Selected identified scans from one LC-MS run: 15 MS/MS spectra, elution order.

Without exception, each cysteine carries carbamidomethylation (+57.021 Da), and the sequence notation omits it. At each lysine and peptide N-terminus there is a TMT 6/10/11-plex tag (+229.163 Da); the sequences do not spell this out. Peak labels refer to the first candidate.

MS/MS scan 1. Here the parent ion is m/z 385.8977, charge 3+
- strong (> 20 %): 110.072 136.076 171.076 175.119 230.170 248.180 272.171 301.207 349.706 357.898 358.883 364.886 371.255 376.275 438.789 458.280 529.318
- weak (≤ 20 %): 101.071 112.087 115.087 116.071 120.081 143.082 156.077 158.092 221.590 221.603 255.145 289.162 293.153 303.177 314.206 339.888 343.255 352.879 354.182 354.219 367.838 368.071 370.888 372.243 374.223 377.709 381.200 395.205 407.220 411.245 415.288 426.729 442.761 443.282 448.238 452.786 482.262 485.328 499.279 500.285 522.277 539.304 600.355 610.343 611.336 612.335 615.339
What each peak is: 175.119 is y1+, 272.171 is y2+, 349.706 is y6++, 407.220 is y7++, 343.255 is b1+, 458.280 is b2+, 529.318 is b3+, 600.355 is b4+, 442.761 is b6++, 158.092 is y1-NH3+, 255.145 is y2-NH3+, 411.245 is y3-NH3+, 539.304 is y4-NH3+, 610.343 is y5-NH3+, 101.071 is Imm-Q, 112.087 is Imm-R-NH3, 230.170 is tag ion
Peptide matches:
* IDAAQRPR (prob. 0.99)
Elemental formula: C46[13C]4H87N16[15N]O14
Precursor mass error: -0.9 ppm
Backbone bonds with an ion: 6 of 7
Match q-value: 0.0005
Protein's organism: Oceanidesulfovibrio marinus

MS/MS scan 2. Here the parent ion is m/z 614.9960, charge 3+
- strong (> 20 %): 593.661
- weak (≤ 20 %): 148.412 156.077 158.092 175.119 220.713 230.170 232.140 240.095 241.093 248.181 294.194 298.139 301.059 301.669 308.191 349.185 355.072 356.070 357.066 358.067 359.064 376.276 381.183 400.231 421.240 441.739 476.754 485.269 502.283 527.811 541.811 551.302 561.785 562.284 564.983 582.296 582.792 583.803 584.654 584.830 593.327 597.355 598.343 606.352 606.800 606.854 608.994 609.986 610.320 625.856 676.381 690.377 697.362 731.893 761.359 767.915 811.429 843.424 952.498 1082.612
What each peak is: 175.119 is y1+, 761.359 is y7+, 381.183 is y7++, 308.191 is b3++, 421.240 is b5++, 485.269 is b7++, 1082.612 is b8+, 541.811 is b8++, 625.856 is b10++, 690.377 is b11++, 158.092 is y1-NH3+, 400.231 is y4-CH4SO+, 697.362 is y7-CH4SO+, 349.185 is y7-CH4SO++, 952.498 is b7-NH3+, 476.754 is b7-NH3++, 593.661 is parent-CH4SO+++, 608.994 is parent-H2O+++, 230.170 is tag ion
Peptide matches:
* TQRPEGAIPAEM[+15.9949]AAR (prob. 0.90)
Elemental formula: C74[13C]4H132N23[15N]O25S
Precursor mass error: +2.2 ppm
Backbone bonds with an ion: 7 of 14
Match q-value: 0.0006
Protein's organism: Oceanidesulfovibrio marinus

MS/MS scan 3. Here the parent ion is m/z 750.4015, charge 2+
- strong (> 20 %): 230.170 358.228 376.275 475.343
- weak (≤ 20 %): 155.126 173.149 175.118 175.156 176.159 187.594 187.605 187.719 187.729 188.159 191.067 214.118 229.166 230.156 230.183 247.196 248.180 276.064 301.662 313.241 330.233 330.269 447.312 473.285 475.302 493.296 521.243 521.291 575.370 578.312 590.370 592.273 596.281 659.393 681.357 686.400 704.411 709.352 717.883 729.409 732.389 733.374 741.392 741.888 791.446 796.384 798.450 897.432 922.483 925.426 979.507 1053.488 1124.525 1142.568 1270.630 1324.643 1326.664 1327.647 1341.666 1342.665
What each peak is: 376.275 is y1+, 447.312 is y2+, 575.370 is y3+, 704.411 is y4+, 791.446 is y5+, 922.483 is y6+, 979.507 is y7+, 1142.568 is y8+, 358.228 is b1+, 521.291 is b2+, 578.312 is b3+, 709.352 is b4+, 796.384 is b5+, 925.426 is b6+, 1053.488 is b7+, 1124.525 is b8+, 686.400 is y4-H2O+, 330.233 is a1+, 493.296 is a2+, 681.357 is a4+, 897.432 is a6+, 741.392 is parent-H2O++, 741.888 is parent-NH3++, 230.170 is tag ion
Peptide matches:
* QYGMSEQAK (prob. 0.99)
Elemental formula: C59[13C]8H108N14[15N]2O20S
Precursor mass error: +1.9 ppm
Backbone bonds with an ion: 8 of 8
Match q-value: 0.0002
Protein's organism: Oceanidesulfovibrio marinus

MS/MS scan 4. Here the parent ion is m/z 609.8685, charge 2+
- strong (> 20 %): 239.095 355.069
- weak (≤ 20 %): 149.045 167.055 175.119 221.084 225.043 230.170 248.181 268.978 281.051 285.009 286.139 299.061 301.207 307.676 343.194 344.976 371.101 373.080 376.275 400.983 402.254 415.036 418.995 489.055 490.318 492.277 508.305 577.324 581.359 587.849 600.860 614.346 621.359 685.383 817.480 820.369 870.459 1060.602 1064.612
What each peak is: 376.275 is y1+, 490.318 is y2+, 621.359 is y3+, 817.480 is y5+, 301.207 is b1+, 402.254 is b2+, 600.860 is parent-H2O++, 230.170 is tag ion
Peptide matches:
* ATPVMNK (prob. 0.90)
Elemental formula: C48[13C]8H97N11[15N]2O14S
Precursor mass error: +1.4 ppm
Backbone bonds with an ion: 5 of 6
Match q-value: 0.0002

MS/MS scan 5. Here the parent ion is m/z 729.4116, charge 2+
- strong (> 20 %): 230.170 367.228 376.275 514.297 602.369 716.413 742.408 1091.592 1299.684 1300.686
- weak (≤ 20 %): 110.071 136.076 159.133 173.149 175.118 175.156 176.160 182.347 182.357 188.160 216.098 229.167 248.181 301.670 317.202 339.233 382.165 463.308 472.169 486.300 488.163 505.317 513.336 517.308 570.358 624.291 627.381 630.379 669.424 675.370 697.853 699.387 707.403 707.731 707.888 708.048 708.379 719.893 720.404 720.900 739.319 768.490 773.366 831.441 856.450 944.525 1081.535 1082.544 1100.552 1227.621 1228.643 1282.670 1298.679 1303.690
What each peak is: 376.275 is y1+, 505.317 is y2+, 602.369 is y3+, 716.413 is y4+, 831.441 is y5+, 944.525 is y6+, 1091.592 is y7+, 367.228 is b1+, 514.297 is b2+, 627.381 is b3+, 742.408 is b4+, 856.450 is b5+, 1082.544 is b7+, 699.387 is y4-NH3+, 339.233 is a1+, 486.300 is a2+, 720.404 is parent-H2O++, 720.900 is parent-NH3++, 110.071 is Imm-H, 230.170 is tag ion
Peptide matches:
* HFLDNPEK (prob. 0.99)
Elemental formula: C61[13C]8H106N14[15N]2O18
Precursor mass error: +0.4 ppm
Backbone bonds with an ion: 7 of 7
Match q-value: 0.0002
Protein's organism: Oceanidesulfovibrio marinus

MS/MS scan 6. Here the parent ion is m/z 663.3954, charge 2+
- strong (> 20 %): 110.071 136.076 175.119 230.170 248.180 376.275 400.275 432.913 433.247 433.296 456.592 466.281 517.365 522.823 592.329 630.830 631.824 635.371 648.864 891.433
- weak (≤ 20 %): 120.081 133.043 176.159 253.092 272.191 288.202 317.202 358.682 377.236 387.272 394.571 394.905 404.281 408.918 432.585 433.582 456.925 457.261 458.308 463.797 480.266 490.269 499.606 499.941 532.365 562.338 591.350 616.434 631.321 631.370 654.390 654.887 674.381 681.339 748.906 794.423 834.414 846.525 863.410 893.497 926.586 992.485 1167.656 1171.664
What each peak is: 376.275 is y1+, 433.296 is y2+, 532.365 is y3+, 846.525 is y6+, 317.202 is b1+, 480.266 is b2+, 681.339 is b4+, 794.423 is b5+, 893.497 is b6+, 654.390 is parent-H2O++, 654.887 is parent-NH3++, 136.076 is Imm-Y, 230.170 is tag ion
Peptide matches:
* SYSNIVGK (prob. 0.99)
Elemental formula: C54[13C]8H102N12[15N]2O17
Precursor mass error: +0.5 ppm
Backbone bonds with an ion: 6 of 7
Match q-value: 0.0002

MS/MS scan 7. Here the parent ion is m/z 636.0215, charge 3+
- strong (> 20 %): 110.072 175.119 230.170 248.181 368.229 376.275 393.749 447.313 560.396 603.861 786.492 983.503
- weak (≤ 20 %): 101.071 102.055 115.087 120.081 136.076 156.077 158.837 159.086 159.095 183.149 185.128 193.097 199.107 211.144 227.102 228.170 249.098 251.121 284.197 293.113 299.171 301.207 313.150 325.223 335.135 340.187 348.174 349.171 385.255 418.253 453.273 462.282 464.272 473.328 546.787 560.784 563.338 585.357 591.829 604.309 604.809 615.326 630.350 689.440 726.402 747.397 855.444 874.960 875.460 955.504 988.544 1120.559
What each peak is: 376.275 is y1+, 447.313 is y2+, 560.396 is y3+, 689.440 is y4+, 786.492 is y5+, 393.749 is y5++, 462.282 is y6++, 301.207 is b1+, 464.272 is b2+, 563.338 is b3+, 726.402 is b4+, 855.444 is b5+, 983.503 is b6+, 1120.559 is b7+, 560.784 is b7++, 453.273 is y6-H2O++, 955.504 is a6+, 630.350 is parent-NH3+++, 185.128 is internal LA, 199.107 is internal PE-CO, 227.102 is internal PE, 293.113 is internal YE, 340.187 is internal PEL, 101.071 is Imm-Q, 102.055 is Imm-E, 110.072 is Imm-H, 136.076 is Imm-Y, 230.170 is tag ion
Peptide matches:
* AYVYEQHPELAK (prob. 0.99)
Elemental formula: C83[13C]8H138N18[15N]2O24
Precursor mass error: +1.3 ppm
Backbone bonds with an ion: 11 of 11
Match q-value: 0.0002
Protein's organism: Oceanidesulfovibrio marinus

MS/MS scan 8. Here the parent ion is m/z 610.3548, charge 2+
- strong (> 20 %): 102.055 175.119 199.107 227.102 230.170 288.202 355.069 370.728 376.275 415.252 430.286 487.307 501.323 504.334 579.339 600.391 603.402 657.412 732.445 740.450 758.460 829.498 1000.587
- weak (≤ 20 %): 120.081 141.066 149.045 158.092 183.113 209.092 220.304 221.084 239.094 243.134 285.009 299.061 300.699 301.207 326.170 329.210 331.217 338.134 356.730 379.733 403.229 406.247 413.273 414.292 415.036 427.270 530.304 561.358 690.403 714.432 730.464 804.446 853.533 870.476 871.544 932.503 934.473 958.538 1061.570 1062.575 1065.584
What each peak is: 175.119 is y1+, 288.202 is y2+, 530.304 is y5+, 301.207 is b1+, 414.292 is b2+, 561.358 is b3+, 690.403 is b4+, 804.446 is b5+, 932.503 is b7+, 158.092 is y1-NH3+, 102.055 is Imm-E, 120.081 is Imm-F, 230.170 is tag ion
Peptide matches:
* ALFENAGLR (prob. 0.90)
Elemental formula: C52[13C]4H91N14[15N]O15
Precursor mass error: +2.2 ppm
Backbone bonds with an ion: 7 of 8
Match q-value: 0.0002
Protein's organism: Oceanidesulfovibrio marinus
Likely also present: TVAVGTIEPEVQK, charge 3, m/z 610.37; its peaks: 376.275 is y1+, 430.286 is b2+, 501.323 is b3+, 504.334 is y2+, 600.391 is b4+, 603.402 is y3+, 657.412 is b5+, 732.445 is y4+, 758.460 is b6+, 829.498 is y5+, 871.544 is b7+, 958.538 is y6+, 1000.587 is b8+

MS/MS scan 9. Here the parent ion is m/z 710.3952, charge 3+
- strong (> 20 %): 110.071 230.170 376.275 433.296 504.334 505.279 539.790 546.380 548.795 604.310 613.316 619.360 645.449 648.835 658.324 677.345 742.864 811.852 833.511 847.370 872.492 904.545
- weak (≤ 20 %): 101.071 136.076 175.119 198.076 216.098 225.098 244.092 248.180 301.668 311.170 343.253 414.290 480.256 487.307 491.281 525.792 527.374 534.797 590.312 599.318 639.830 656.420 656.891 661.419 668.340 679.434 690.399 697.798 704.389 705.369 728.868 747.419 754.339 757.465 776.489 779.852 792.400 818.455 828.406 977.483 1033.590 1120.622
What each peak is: 376.275 is y1+, 433.296 is y2+, 546.380 is y3+, 645.449 is y4+, 776.489 is y5+, 833.511 is y6+, 904.545 is y7+, 1033.590 is y8+, 1120.622 is y9+, 343.253 is b1+, 414.290 is b2+, 527.374 is b3+, 656.420 is b4+, 757.465 is b5+, 872.492 is b6+, 505.279 is b7++, 548.795 is b8++, 613.316 is b9++, 648.835 is b10++, 677.345 is b11++, 742.864 is b12++, 792.400 is b13++, 728.868 is y12-NH3++, 539.790 is b8-H2O++, 604.310 is b9-H2O++, 639.830 is b10-H2O++, 668.340 is b11-H2O++, 704.389 is parent-H2O+++, 225.098 is internal HS, 110.071 is Imm-H, 230.170 is tag ion
Peptide matches:
* LALETDHSEAGMVLGK (prob. 0.99)
Elemental formula: C87[13C]8H159N21[15N]2O29S
Precursor mass error: +1.6 ppm
Backbone bonds with an ion: 15 of 15
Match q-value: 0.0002
Likely also present: DDM[+15.9949]WAYHTELDALSQAGADQK, charge 4, m/z 710.60; its peaks: 504.334 is y2+, 619.360 is y3+, 690.399 is y4+, 747.419 is y5+, 818.455 is y6+

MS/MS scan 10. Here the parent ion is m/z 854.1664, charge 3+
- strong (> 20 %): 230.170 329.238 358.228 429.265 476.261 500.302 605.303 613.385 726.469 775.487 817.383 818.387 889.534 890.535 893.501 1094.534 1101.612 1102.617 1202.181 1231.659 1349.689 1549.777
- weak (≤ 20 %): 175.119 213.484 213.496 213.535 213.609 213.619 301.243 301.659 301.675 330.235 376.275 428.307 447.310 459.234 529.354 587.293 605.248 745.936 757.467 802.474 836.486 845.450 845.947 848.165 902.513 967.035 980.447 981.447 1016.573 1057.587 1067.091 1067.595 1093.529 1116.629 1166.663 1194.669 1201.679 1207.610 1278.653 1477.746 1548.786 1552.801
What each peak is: 376.275 is y1+, 447.310 is y2+, 775.487 is y6+, 745.936 is y10++, 802.474 is y11++, 902.513 is y13++, 967.035 is y14++, 1016.573 is y15++, 1067.091 is y16++, 1116.629 is y17++, 329.238 is b1+, 428.307 is b2+, 529.354 is b3+, 757.467 is b5+, 893.501 is b12++, 1057.587 is b16++, 1166.663 is b9-H2O+, 301.243 is a1+, 848.165 is parent-H2O+++, 230.170 is tag ion, 1067.595 is y16++ 13C
Peptide matches:
* VVTVEAELNKEDGSLAAK (prob. 0.99)
Elemental formula: C104[13C]12H197N24[15N]3O36
Precursor mass error: +1.8 ppm
Backbone bonds with an ion: 10 of 17
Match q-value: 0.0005
Likely also present: QAAILYPDEPFGR, charge 2, m/z 853.46; its peaks: 175.119 is y1+, 429.265 is b2+, 476.261 is y4+, 500.302 is b3+, 605.303 is y5+, 613.385 is b4+, 726.469 is b5+, 817.383 is y7+, 889.534 is b6+, 980.447 is y8+, 1093.529 is y9+, 1101.612 is b8+

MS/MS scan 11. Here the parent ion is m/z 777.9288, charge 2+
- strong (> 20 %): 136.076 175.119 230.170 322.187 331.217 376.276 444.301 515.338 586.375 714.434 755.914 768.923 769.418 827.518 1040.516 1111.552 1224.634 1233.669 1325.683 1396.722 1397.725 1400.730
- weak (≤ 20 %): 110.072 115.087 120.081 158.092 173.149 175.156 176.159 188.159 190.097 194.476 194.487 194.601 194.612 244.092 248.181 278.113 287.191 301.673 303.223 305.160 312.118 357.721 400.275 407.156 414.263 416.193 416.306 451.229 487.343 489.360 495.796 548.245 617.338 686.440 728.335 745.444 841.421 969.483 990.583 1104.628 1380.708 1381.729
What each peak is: 175.119 is y1+, 322.187 is y2+, 451.229 is y3+, 728.335 is y5+, 841.421 is y6+, 969.483 is y7+, 1040.516 is y8+, 1111.552 is y9+, 1224.634 is y10+, 331.217 is b1+, 444.301 is b2+, 515.338 is b3+, 586.375 is b4+, 714.434 is b5+, 827.518 is b6+, 990.583 is b7+, 1104.628 is b8+, 1233.669 is b9+, 158.092 is y1-NH3+, 305.160 is y2-NH3+, 548.245 is y4-NH3+, 303.223 is a1+, 416.306 is a2+, 487.343 is a3+, 686.440 is a5+, 768.923 is parent-H2O++, 769.418 is parent-NH3++, 244.092 is internal NE, 278.113 is internal YN, 407.156 is internal YNE, 120.081 is Imm-F, 136.076 is Imm-Y, 230.170 is tag ion
Peptide matches:
* TLAAQLYNEFR (prob. 0.99)
Elemental formula: C68[13C]4H112N17[15N]O20
Precursor mass error: +1.6 ppm
Backbone bonds with an ion: 10 of 10
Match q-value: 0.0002
Protein's organism: Oceanidesulfovibrio marinus

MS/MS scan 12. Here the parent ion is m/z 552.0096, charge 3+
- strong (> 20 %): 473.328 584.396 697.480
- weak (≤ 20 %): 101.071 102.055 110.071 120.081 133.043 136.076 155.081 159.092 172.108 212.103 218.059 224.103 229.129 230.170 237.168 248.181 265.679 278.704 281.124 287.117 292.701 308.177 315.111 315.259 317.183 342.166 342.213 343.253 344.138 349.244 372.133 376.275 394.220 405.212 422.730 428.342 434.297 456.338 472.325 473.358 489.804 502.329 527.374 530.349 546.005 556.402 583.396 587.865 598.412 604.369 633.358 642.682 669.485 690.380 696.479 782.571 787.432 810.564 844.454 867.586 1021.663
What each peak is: 376.275 is y1+, 473.328 is y2+, 237.168 is y2++, 633.358 is y3+, 317.183 is y3++, 690.380 is y4+, 787.432 is y5+, 394.220 is y5++, 844.454 is y6+, 422.730 is y6++, 343.253 is b1+, 456.338 is b2+, 584.396 is b3+, 697.480 is b4+, 810.564 is b5+, 867.586 is b6+, 1021.663 is b8+, 315.259 is a1+, 428.342 is a2+, 556.402 is a3+, 669.485 is a4+, 782.571 is a5+, 546.005 is parent-H2O+++, 155.081 is internal GP, 212.103 is internal GPG, 218.059 is internal GC, 315.111 is internal PGC, 372.133 is internal GPGC, 101.071 is Imm-Q, 133.043 is Imm-C(cam), 230.170 is tag ion
Peptide matches:
* LIQILGPGCPK (prob. 0.99)
Elemental formula: C70[13C]8H134N16[15N]2O18S
Precursor mass error: +1.0 ppm
Backbone bonds with an ion: 10 of 10
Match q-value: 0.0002
Protein's organism: Oceanidesulfovibrio marinus

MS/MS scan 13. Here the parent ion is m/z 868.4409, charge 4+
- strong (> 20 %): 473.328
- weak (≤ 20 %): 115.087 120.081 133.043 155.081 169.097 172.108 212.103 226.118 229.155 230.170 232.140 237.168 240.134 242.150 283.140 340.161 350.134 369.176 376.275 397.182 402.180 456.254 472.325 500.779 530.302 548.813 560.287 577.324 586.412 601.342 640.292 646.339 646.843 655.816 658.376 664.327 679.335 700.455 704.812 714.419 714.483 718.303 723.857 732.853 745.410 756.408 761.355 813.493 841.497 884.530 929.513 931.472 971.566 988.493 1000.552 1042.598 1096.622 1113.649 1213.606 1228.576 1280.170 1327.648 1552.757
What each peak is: 376.275 is y1+, 473.328 is y2+, 237.168 is y2++, 586.412 is y3+, 601.342 is y8++, 658.376 is b3+, 745.410 is b4+, 931.472 is b6+, 988.493 is b7+, 1213.606 is b9+, 1327.648 is b10+, 1552.757 is b13+, 155.081 is internal GP, 169.097 is internal AP, 212.103 is internal NP, 226.118 is internal PQ, 240.134 is internal APA, 242.150 is internal LQ, 283.140 is internal GPQ, 340.161 is internal PQN, 350.134 is internal SFD, 369.176 is internal PAAE, 397.182 is internal GPQN, 402.180 is internal CLQ, 120.081 is Imm-F, 133.043 is Imm-C(cam), 230.170 is tag ion
Peptide matches:
* WLESGEGPQNPGAPAAESFDVDCLQIPK (prob. 0.90)
Elemental formula: C148[13C]8H238N36[15N]2O49S
Precursor mass error: +3.3 ppm
Backbone bonds with an ion: 11 of 27
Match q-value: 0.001
Protein's organism: Oceanidesulfovibrio marinus

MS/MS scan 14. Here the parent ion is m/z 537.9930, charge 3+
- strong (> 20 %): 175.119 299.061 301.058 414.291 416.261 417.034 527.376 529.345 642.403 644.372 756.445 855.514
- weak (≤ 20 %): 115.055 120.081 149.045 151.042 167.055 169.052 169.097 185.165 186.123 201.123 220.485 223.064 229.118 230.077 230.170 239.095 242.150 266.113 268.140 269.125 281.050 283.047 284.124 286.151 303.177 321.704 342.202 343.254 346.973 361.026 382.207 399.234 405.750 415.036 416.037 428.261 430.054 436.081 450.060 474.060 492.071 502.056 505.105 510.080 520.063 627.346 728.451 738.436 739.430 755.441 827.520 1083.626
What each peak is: 175.119 is y1+, 303.177 is y2+, 416.261 is y3+, 529.345 is y4+, 644.372 is y5+, 343.254 is b1+, 414.291 is b2+, 527.376 is b3+, 642.403 is b4+, 756.445 is b5+, 855.514 is b6+, 1083.626 is b8+, 286.151 is y2-NH3+, 399.234 is y3-NH3+, 627.346 is y5-NH3+, 738.436 is b5-H2O+, 728.451 is a5+, 827.520 is a6+, 201.123 is internal LD-CO, 229.118 is internal LD, 230.077 is internal DN, 242.150 is internal LQ, 342.202 is internal LDI, 230.170 is tag ion
Peptide matches:
* LALDNVLDILQR (prob. 0.99)
Elemental formula: C69[13C]4H127N18[15N]O21
Precursor mass error: +0.8 ppm
Backbone bonds with an ion: 11 of 11
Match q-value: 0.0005

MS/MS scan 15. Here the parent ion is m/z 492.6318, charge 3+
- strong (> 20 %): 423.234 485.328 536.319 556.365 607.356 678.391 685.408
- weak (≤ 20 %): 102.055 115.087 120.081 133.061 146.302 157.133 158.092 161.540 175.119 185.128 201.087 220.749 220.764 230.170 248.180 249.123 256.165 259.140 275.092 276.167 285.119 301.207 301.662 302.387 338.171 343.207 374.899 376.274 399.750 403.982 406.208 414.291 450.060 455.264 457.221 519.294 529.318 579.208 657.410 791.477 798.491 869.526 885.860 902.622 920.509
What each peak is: 175.119 is y1+, 276.167 is y2+, 423.234 is y3+, 536.319 is y4+, 607.356 is y5+, 678.391 is y6+, 791.477 is y7+, 301.207 is b1+, 414.291 is b2+, 485.328 is b3+, 556.365 is b4+, 685.408 is b5+, 798.491 is b6+, 869.526 is b7+, 158.092 is y1-NH3+, 259.140 is y2-NH3+, 406.208 is y3-NH3+, 519.294 is y4-NH3+, 657.410 is a5+, 157.133 is internal IA-CO, 185.128 is internal IA, 201.087 is internal AE, 249.123 is internal FT, 256.165 is internal IAA, 102.055 is Imm-E, 120.081 is Imm-F, 230.170 is tag ion
Peptide matches:
* AIAAELAALFTR (prob. 0.99)
Elemental formula: C65[13C]4H115N16[15N]O18
Precursor mass error: +1.7 ppm
Backbone bonds with an ion: 11 of 11
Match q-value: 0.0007
Protein's organism: Oceanidesulfovibrio marinus

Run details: Origin (species): Oceanidesulfovibrio marinus. Conditions of this sample: run type: fraction series; strain: CS1; material: cells. The digesting enzyme was trypsin. Fragment spectra were generated by HCD and measured on Q Exactive Plus.